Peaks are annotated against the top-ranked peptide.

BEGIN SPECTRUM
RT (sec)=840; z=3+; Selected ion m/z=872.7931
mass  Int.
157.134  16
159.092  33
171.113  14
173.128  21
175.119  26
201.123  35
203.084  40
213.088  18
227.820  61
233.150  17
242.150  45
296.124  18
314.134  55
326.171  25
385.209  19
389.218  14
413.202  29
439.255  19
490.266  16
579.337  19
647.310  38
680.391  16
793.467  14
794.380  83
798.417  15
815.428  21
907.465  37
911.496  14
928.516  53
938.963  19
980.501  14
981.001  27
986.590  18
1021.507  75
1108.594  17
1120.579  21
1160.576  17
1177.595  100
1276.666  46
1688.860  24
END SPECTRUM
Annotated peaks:
ion	m/z
y10	1177.595
y6	794.380
y8	1021.507
int(TPD)	314.134
b8	928.516
y11	1276.666
b2	242.150
y5	647.310
y7	907.465
int(PTDV)	413.202
y1	175.119
int(PDL)	326.171
y15	1688.860
b7	815.428
y9	1120.579
int(PDLL)	439.255
int(PD)	213.088
int(TPD-H2O)	296.124
b10-H2O	1108.594
y10-NH3	1160.576
b4	490.266
b8-NH3	911.496
b3	389.218
Putative IDs:
#1 IQFTPDLLPTDVVGVNLFNQETR, 99%
Modifications: none; Theoretical neutral mass: 2615.3595 Da; Precursor mass error: -0.8 ppm; Intensity explained: 67%; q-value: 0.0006; Order taken from the database: I1-Q2, P5-L7, P9-V12, N19-T22

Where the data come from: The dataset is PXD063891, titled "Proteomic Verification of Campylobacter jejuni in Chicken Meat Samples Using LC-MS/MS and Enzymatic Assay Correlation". Experimental condition: material: bacterial colonies isolated from retail chicken meat; medium: selective agar, microaerobic, 37 °C; extract: whole-cell lysate, in-gel trypsin digest. Protein digestion was performed with trypsin. The instrument in this experiment was Orbitrap Exploris 240.